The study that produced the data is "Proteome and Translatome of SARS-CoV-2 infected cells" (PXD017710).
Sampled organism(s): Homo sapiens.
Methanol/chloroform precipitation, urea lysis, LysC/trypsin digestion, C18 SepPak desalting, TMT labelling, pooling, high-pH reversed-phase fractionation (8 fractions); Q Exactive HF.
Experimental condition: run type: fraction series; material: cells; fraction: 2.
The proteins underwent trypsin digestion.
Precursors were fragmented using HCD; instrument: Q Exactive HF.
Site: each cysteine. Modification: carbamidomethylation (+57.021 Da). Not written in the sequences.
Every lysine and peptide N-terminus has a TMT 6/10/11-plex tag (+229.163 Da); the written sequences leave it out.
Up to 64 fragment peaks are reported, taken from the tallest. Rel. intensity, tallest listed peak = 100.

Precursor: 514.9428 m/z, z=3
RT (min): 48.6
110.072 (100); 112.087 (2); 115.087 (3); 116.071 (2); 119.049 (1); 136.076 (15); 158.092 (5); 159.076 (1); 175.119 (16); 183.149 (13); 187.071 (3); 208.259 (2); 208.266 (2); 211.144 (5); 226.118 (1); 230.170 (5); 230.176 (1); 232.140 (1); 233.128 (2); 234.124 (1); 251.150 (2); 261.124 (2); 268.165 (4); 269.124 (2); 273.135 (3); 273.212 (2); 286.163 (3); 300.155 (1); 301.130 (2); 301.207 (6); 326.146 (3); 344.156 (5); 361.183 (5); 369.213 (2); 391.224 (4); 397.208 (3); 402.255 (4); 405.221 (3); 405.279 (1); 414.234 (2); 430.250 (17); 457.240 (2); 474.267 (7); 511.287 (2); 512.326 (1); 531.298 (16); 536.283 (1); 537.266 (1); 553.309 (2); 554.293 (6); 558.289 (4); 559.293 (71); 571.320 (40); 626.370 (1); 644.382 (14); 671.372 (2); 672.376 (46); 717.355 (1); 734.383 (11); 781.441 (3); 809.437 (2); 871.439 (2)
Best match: AEELHYPLGER
Conf.: confident
Elemental formula: C66[13C]4H108N17[15N]O21
Matched intensity: 92%
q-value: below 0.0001
Protein's organism: Homo sapiens
Neutral mass: 1541.807 Da
Ions assigned: 110.072 imm. H | 112.087 imm. R-NH3 | 136.076 imm. Y | 158.092 y1-NH3 | 159.076 internal GE-CO | 175.119 y1 | 183.149 internal PL-CO | 187.071 internal GE | 211.144 internal PL | 230.170 intact tag | 233.128 internal YP-CO | 251.150 internal LH | 261.124 internal YP | 268.165 internal PLG | 273.135 internal HY-CO | 273.212 a1 | 286.163 y5++ | 300.155 internal LGE | 301.130 internal HY | 301.207 b1 | 344.156 y3-NH3 | 361.183 y3 | 397.208 internal PLGE | 402.255 a2 | 405.221 b5++ | 430.250 b2 | 457.240 y4-NH3 | 474.267 y4 | 531.298 a3 | 553.309 y5-H2O | 554.293 y5-NH3 | 559.293 b3 | 571.320 y5 | 644.382 a4 | 672.376 b4 | 717.355 y6-NH3 | 734.383 y6 | 781.441 a5 | 809.437 b5 | 871.439 y7